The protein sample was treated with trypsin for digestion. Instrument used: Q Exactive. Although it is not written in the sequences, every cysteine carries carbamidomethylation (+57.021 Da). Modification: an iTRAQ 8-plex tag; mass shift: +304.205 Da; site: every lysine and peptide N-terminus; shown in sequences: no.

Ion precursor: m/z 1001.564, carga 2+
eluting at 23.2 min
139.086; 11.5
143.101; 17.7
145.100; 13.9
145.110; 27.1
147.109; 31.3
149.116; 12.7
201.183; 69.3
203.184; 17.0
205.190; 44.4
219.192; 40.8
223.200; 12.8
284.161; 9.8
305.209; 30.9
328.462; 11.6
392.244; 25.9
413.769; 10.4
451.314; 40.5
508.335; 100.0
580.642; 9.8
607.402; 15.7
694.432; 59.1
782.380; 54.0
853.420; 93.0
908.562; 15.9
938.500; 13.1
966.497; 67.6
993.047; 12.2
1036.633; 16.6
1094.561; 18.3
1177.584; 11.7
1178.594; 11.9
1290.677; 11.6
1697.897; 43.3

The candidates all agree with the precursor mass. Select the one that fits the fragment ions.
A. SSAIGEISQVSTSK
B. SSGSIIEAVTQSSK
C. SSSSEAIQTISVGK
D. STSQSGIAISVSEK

SSSSEAIQTISVGK (C).

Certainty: 0.99
Explained peaks:
451.314: y1
508.335: y2
607.402: y3
694.432: y4
908.562: y6
1036.633: y7
392.244: b1
782.380: b5
853.420: b6
966.497: b7
1094.561: b8
1177.584: b9-H2O
1178.594: b9-NH3
1290.677: b10-H2O
938.500: a7
993.047: precursor-NH3++
305.209: intact tag